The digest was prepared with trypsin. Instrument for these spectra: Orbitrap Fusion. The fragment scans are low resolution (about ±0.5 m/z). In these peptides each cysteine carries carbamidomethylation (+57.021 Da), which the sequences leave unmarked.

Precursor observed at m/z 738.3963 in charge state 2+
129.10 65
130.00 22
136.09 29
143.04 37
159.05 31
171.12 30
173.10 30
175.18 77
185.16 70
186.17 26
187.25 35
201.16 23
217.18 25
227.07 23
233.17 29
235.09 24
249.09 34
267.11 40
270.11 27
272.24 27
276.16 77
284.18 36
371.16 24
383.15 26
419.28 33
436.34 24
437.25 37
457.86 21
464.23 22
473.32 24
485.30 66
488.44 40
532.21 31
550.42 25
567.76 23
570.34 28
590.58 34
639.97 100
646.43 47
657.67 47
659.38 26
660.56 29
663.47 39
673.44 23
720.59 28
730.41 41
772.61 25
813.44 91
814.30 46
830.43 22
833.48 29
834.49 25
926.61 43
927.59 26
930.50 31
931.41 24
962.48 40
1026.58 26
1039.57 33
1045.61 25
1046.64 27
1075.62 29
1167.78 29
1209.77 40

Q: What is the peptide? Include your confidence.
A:
- EHGLLLPVEPDTR: almost certain

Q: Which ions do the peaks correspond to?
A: 175.18 (y1) | 276.16 (y2) | 488.44 (y4) | 813.44 (y7) | 926.61 (y8) | 1039.57 (y9) | 1209.77 (y11) | 267.11 (b2) | 437.25 (b4) | 550.42 (b5) | 663.47 (b6) | 249.09 (b2-H2O) | 419.28 (b4-H2O) | 814.30 (y7 iso1) | 927.59 (y8 iso1)